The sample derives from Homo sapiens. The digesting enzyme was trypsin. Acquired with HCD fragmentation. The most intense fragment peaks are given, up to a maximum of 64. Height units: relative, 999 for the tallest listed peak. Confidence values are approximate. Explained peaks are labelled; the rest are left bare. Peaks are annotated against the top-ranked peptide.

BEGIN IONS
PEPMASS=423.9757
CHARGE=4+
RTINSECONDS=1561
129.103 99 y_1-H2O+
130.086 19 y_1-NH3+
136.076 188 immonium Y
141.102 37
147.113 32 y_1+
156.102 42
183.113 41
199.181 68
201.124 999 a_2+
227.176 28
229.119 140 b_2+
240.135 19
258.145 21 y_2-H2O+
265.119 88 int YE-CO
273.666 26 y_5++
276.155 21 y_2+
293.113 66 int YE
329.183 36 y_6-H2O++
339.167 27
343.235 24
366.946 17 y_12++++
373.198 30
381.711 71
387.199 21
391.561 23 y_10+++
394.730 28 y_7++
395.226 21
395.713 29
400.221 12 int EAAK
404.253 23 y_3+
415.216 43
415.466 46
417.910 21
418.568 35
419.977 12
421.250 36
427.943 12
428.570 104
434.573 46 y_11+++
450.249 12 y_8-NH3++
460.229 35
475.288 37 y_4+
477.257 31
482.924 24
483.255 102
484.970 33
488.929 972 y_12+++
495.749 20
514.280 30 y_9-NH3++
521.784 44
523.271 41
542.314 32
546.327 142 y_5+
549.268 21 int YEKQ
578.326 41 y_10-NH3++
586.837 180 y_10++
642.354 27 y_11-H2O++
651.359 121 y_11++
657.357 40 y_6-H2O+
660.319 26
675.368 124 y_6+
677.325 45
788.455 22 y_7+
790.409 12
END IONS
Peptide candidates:
1. DIYEKQQLEAAKEK: 99%
Mods: none
Formula: C74H121N19O26
Precursor mass error: +0.4 ppm
Intensity explained: 75%
Bond coverage: 10 of 13
Protein: Ankyrin repeat and MYND domain-containing protein 2 (ANKMY2, Q8IV38)
Protein positions: 362-375
Species: Homo sapiens
Precursor neutral mass: 1691.874 Da
Stretches of unproven order: D1-I2, K5-Q7